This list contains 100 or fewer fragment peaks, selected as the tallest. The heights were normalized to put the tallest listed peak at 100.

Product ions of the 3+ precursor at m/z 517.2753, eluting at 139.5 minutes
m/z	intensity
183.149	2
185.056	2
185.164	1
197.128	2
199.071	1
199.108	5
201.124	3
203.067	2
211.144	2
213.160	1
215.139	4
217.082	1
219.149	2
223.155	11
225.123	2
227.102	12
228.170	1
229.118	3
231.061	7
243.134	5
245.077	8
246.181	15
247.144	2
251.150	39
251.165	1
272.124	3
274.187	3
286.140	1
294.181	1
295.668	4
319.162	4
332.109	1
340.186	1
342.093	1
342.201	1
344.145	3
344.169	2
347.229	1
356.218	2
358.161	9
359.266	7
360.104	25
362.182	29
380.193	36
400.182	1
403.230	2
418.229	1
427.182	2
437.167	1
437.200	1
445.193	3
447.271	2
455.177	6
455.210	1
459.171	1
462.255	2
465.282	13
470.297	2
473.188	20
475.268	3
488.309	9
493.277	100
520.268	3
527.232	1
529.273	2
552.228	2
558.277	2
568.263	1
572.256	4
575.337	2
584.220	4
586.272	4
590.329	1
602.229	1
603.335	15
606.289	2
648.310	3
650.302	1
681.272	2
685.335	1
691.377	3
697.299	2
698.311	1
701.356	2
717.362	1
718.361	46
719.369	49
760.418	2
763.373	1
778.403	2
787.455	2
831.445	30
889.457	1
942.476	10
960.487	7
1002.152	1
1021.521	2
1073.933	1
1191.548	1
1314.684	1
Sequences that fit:
1. HLELPELDDELVK (99%)
Modified residues: none
Chemical formula: C69H112N16O24
Theoretical neutral mass: 1548.8035 Da
Bond coverage: 10 of 12
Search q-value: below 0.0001
From protein: Trigger factor (tig, Q8KB57)
Protein positions: 236-248
Organism: Chlorobaculum tepidum
Neutral mass: 1548.804 Da
What each peak is: y2 246.181, y3 359.266, y4 488.309, y5 603.335, y6 718.361, y7 831.445, y8 960.487, y9++ 529.273, b2 251.150, b3 380.193, b4 493.277, b4++ 247.144, b5 590.329, b5++ 295.668, b6 719.369, b10 1191.548, y2-H2O 228.170, y4-H2O 470.297, y8-H2O 942.476, y9-H2O++ 520.268, b3-H2O 362.182, b4-H2O 475.268, b6-H2O 701.356, a2 223.155, a4 465.282, a6 691.377, internal-LP-CO 183.149, internal-LV-CO 185.164, internal-PE-CO 199.108, internal-LD-CO 201.124, internal-DD-CO 203.067, internal-LP 211.144, internal-LV 213.160, internal-LE-CO 215.139, internal-DE-CO 217.082, internal-LE-H2O 225.123, internal-PE 227.102, internal-LD 229.118, internal-DD 231.061, internal-LE 243.134, internal-DE 245.077, internal-ELP 340.186, internal-DDE-H2O 342.093, internal-ELV 342.201, internal-LDD 344.145, internal-LEL 356.218, internal-ELD 358.161, internal-DDE 360.104, internal-PELD 455.210, internal-ELDD 473.188

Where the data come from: Sample: Chlorobaculum tepidum TLS. Recorded for this sample: material: whole cell lysate; time: 20 hours post incubation. Proteins were cut into peptides with trypsin. Method used for fragmentation: HCD.